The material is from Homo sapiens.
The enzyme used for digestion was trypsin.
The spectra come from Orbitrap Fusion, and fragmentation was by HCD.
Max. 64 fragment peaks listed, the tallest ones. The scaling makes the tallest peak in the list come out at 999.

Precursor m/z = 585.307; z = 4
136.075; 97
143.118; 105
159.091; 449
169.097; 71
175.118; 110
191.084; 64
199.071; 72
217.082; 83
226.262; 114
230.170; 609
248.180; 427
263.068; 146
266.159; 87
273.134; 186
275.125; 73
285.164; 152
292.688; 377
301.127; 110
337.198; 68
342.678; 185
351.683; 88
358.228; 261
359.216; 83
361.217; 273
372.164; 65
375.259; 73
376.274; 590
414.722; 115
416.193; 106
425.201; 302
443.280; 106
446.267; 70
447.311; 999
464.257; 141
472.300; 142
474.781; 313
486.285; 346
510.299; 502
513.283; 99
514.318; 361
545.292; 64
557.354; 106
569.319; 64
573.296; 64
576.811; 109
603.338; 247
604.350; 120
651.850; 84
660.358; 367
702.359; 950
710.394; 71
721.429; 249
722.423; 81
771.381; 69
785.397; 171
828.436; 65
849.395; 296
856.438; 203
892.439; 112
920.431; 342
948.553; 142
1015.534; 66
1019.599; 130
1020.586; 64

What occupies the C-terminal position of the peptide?
Residue: lysine (K).

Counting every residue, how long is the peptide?
A total of 17 residues.

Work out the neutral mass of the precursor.
In daltons, 2337.199, from (m/z − 1.00728) × 4.

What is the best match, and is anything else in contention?
[TMT6plex]-QQTDM[Oxidation]AVNWAGGLHHAK[TMT6plex]
Confidence: 0.99

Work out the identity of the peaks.
376.274 (y1); 447.311 (y2); 292.688 (y3++); 721.429 (y4); 361.217 (y4++); 446.267 (y6++); 948.553 (y7); 474.781 (y7++); 1019.599 (y8); 510.299 (y8++); 603.338 (y9++); 660.358 (y10++); 358.228 (b1); 486.285 (b2); 702.359 (b4); 849.395 (b5); 920.431 (b6); 651.850 (y10-NH3++); 569.319 (b3-H2O); 785.397 (b5-CH4SO); 856.438 (b6-CH4SO); 892.439 (a6); 199.071 (internal TD-H2O); 217.082 (internal TD); 263.068 (internal DM[Oxidation]); 273.134 (internal NW-CO); 275.125 (internal HH); 301.127 (internal NW); 372.164 (internal NWA); 159.091 (Imm-W); 230.170 (tag ion)

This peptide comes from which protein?
Histone deacetylase 2 (HDAC2, Q92769), residues 128 to 144.

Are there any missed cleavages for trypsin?
There are none.